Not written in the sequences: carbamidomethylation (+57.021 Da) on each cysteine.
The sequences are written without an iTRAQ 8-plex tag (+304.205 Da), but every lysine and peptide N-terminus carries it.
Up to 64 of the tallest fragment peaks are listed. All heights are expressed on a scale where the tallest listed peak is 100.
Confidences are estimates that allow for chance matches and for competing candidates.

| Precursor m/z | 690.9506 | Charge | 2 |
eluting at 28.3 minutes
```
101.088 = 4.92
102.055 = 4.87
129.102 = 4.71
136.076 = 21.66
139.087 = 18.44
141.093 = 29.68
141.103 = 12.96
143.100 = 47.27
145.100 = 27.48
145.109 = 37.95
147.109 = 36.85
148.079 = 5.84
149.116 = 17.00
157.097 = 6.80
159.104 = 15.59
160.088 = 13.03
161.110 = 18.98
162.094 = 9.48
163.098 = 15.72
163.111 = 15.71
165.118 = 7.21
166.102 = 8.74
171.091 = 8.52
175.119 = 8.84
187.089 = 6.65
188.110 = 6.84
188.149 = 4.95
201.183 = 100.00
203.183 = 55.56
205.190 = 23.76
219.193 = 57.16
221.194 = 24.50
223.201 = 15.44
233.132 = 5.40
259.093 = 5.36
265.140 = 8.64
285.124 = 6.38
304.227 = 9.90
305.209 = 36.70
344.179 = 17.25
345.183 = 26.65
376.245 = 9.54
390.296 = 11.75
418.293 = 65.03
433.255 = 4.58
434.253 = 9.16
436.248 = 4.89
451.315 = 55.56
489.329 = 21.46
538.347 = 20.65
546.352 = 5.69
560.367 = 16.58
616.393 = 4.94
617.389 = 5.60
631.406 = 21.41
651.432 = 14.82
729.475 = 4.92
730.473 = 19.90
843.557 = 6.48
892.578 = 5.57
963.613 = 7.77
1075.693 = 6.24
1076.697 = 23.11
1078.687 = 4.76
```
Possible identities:
  LAAAVISK | firm
Molecular formula: C49[13C]14H113N15[15N]2O16
Precursor error: -6.9 ppm
Matched intensity: 26%
Bonds covered: 7 of 7
Protein: Phytoene dehydrogenase (pds, B0JT71)
Residues: 448-455
Measured neutral mass: 1379.887 Da
Order taken from the database: none
Assigned peaks: 305.209 is whole tag, 390.296 is a(1), 418.293 is b(1), 451.315 is y(1), 489.329 is b(2), 538.347 is y(2), 560.367 is b(3), 631.406 is b(4), 651.432 is y(3), 730.473 is b(5), 843.557 is b(6), 892.578 is y(6), 963.613 is y(7)

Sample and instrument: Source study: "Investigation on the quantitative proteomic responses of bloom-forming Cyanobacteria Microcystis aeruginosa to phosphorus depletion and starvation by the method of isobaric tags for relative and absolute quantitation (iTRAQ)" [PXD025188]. The sample was taken from Microcystis aeruginosa. Enzymatic digestion was performed using trypsin. MS instrument: Q Exactive HF | fragmentation: HCD.